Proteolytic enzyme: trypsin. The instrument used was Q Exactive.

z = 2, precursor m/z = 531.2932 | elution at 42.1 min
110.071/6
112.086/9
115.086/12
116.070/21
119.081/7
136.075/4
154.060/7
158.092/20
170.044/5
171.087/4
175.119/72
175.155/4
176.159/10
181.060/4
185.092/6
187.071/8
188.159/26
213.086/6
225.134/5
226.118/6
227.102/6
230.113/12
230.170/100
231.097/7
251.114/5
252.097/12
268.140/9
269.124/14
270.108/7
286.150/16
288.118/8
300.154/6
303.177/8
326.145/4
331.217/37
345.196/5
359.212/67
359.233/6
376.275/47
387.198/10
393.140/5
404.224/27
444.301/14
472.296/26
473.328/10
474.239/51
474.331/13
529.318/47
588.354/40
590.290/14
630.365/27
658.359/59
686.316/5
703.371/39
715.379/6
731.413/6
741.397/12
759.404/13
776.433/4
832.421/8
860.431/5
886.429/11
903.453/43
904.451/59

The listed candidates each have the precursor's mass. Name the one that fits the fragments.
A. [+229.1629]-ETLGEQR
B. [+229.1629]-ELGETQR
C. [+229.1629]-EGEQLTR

(B)
A count of matched b and y ions gives 6 for A, 10 for B and 3 for C.

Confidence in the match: almost certain
What each peak is: 175.119 is y1+ +R; 303.177 is y2+ +Q; 404.224 is y3+ +T; 590.290 is y5+ +GE; 703.371 is y6+ +L; 359.212 is b1+ +[+229.1629]-E; 472.296 is b2+ +L; 529.318 is b3+ +G; 658.359 is b4+ +E; 759.404 is b5+ +T; 158.092 is y1-NH3+; 286.150 is y2-NH3+; 387.198 is y3-NH3+; 741.397 is b5-H2O+; 331.217 is a1+; 444.301 is a2+; 630.365 is a4+; 731.413 is a5+; 187.071 is internal-GE; 213.086 is internal-ET-H2O; 230.113 is internal-TQ; 231.097 is internal-ET; 270.108 is internal-GET-H2O; 288.118 is internal-GET; 300.154 is internal-LGE; 112.086 is Imm-R-NH3; 230.170 is intact tag